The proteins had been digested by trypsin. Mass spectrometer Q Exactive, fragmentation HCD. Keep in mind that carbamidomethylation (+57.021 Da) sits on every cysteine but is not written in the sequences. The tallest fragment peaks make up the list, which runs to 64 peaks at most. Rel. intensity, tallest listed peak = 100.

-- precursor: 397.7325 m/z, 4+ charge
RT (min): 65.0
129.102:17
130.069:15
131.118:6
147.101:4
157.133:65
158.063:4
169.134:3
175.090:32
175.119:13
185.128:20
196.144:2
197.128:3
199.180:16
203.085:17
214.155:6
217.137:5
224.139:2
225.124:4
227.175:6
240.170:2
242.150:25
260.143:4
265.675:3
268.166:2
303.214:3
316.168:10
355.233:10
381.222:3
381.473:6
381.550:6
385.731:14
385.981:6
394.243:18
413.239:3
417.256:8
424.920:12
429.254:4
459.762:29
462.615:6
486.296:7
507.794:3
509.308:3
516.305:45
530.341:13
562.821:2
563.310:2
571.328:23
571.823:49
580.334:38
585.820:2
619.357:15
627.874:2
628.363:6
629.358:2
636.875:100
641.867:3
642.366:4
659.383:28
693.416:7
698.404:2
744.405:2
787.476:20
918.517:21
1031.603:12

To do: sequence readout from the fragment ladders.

The 4+ precursor ion, m/z 397.7325, has neutral mass 1586.901 Da.

Reading from the C-terminal end, the y series starts at water plus a proton (19.018):
y1 175.119: +156.101 = R
y2 303.214: +128.095 = K
y3 417.256: +114.042 = N
y4 530.341: +113.085 = L/I
y5 659.383: +129.042 = E
y6 787.476: +128.093 = K
y7 918.517: +131.041 = M
y8 1031.603: +113.086 = L/I
Difference between MH+ and the last y ion: 556.31 = a gap, left open

Reading the b ions from the N-terminus, with a proton (1.007) as the start:
b2 203.085: +202.078 = a gap (could be A + M, or D + S, or T + T, in either order)
b3 316.168: +113.083 = L/I
b4 429.254: +113.086 = L/I

Across the two ladders, b 429.254 to the complement of y 1031.603: 128.06 = Q

Reading, N- to C-terminus: [202.078 Da]LLQLMKELNKR (unresolved stretches are given as masses). L is written for L/I.

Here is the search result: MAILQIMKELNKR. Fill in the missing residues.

MA weighs 202.078, for the gap of 202.078.
Its calculated mass is 1586.900 Da, and the precursor gives 1586.901.

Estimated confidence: very high, 99%
What each peak is:
636.875 y_10^2
157.133 internal AI-28
571.823 y_9-17^2
516.305 y_8^2
580.334 y_9^2
175.090 a_2
459.762 y_7^2
659.383 y_5
242.150 internal LQ
571.328 y_9-18^2
918.517 y_7
185.128 internal AI
787.476 y_6
394.243 y_6^2
203.085 b_2
199.180 internal IL-28
385.731 y_6-17^2
175.119 y_1
530.341 y_4
424.920 y_10^3
1031.603 y_8
355.233 internal ILQ
316.168 b_3
417.256 y_3
486.296 y_12^3
693.416 y_11^2
227.175 internal IL
462.615 y_11^3
214.155 internal LQ-28
628.363 y_10-17^2
260.143 internal MK
429.254 b_4
303.214 y_2
265.675 y_4^2
507.794 y_8-17^2
627.874 y_10-18^2